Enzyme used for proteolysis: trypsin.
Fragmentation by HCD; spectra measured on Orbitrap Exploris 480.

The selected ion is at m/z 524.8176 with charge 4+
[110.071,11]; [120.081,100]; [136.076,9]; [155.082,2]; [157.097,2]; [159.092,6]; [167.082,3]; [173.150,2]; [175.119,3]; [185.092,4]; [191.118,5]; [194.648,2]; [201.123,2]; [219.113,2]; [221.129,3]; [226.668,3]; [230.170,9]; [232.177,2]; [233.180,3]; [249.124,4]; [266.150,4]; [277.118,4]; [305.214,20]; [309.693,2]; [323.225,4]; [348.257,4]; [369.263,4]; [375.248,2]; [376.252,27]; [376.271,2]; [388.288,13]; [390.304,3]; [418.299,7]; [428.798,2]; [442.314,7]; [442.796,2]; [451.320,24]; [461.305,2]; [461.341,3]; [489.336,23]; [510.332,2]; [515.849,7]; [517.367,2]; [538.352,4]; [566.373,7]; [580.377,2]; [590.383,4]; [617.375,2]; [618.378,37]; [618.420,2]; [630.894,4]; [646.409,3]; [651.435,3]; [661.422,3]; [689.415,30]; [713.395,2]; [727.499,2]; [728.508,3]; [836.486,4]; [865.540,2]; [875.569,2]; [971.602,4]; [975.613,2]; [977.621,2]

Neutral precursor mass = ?
Evaluating 4 × (m/z − 1.00728) gives 2095.241 Da.

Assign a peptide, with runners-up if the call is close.
[+304.2071]-ALEAFETFK[+304.2071]K[+304.2071]
Match confidence: 0.99

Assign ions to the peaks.
120.081 is Imm-F; 191.118 is AF-CO internal; 219.113 is AF internal; 221.129 is TF-CO internal; 249.124 is TF internal; 277.118 is FE internal; 305.214 is tag ion; 348.257 is a1; 376.252 is b1; 442.314 is y2(2+); 451.320 is y1; 461.341 is a2; 489.336 is b2; 515.849 is y3(2+); 566.373 is y4(2+); 580.377 is FK[+304.2071] internal; 590.383 is a3; 618.378 is b3; 630.894 is y5(2+); 661.422 is a4; 689.415 is b4; 836.486 is b5